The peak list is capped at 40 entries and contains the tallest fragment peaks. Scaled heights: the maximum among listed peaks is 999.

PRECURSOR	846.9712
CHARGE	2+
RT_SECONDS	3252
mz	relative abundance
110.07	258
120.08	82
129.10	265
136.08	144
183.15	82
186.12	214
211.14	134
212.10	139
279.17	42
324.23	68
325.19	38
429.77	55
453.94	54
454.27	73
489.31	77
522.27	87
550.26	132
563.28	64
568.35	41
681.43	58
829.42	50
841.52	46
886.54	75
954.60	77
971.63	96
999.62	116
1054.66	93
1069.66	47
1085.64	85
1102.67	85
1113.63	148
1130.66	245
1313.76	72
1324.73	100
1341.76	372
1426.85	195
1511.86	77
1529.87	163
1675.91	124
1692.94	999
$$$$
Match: RRFKGQILMPNIGY
ID confidence: 90%
Other candidates: none
Modified residues: none | Calculated mass: 1691.9294 Da | Precursor mass error: -0.9 ppm | Intensity explained: 51% | Cleavages seen: 5 of 13 | From protein: Large ribosomal subunit protein eL32 (RPL32, P62910) | Location: 47-60 | Species: Homo sapiens | Observed mass: 1691.928 Da | Order not shown by the fragments: R1-I7, P10-N11, I12-G13
Fragment annotation: 120.08 -> imm. F | 136.08 -> imm. Y | 325.19 -> int(PNI) | 563.28 -> y5+ | 886.54 -> b7+ | 971.63 -> a8+ | 999.62 -> b8+ | 1102.67 -> a9+ | 1113.63 -> b9-NH3+ | 1130.66 -> b9+ | 1313.76 -> a11+ | 1324.73 -> b11-NH3+ | 1341.76 -> b11+ | 1511.86 -> b13+ | 1692.94 -> precursor+

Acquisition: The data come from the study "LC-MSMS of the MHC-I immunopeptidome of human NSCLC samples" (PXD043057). The sample was prepared from Homo sapiens. Sample conditions: material: lung tumor tissue; clinical group: non-small cell lung carcinoma; extract: MHC class I immunoprecipitation (W6/32), eluted peptides. The peptides under study were measured in the absence of a protease digestion step. For these measurements the instrument was orbitrap.